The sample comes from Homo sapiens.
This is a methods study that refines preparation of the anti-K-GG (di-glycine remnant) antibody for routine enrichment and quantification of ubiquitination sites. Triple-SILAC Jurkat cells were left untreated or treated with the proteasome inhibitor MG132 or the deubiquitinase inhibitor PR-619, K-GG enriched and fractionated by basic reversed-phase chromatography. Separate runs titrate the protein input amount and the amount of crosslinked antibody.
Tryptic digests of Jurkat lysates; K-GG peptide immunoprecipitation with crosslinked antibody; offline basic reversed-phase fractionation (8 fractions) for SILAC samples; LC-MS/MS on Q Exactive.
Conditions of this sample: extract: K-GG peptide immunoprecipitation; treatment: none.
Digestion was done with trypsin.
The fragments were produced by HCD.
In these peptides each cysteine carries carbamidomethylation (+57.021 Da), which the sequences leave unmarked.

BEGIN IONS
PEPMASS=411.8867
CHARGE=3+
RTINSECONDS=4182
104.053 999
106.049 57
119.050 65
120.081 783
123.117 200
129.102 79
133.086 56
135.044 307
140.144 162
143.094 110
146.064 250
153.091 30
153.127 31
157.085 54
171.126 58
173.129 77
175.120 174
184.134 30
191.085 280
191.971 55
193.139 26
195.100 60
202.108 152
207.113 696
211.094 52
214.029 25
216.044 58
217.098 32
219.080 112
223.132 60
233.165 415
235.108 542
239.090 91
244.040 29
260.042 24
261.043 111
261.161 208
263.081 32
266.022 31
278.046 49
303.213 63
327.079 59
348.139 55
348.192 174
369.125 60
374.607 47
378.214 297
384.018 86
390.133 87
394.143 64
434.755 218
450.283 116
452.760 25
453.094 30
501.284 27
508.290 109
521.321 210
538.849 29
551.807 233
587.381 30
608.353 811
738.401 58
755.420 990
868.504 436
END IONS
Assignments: {"y1": 175.120, "y2": 303.213, "y3": 450.283, "y4": 521.321, "y4++": 261.161, "y5": 608.353, "y6": 755.420, "y6++": 378.214, "y7": 868.504, "y7++": 434.755, "y8++": 508.290, "y9++": 551.807, "b2": 219.080, "y6-NH3": 738.401, "b3-H2O": 348.139, "a2": 191.085, "internal-SF-CO": 207.113, "internal-SF-H2O": 217.098, "internal-SF": 235.108, "internal-SFL": 348.192, "immonium M": 104.053, "immonium F": 120.081}
Rank 1: MSFLFSAFKR
Certainty: 99%
Mods: none | Molecular formula: C59H88N14O13S | Monoisotopic mass: 1232.6376 Da | Protein match: Charged multivesicular body protein 7 (CHMP7, Q8WUX9) | Residues: 31-40 | Protein's organism: Homo sapiens | Measured neutral mass: 1232.638 Da | Stretches of unproven order: none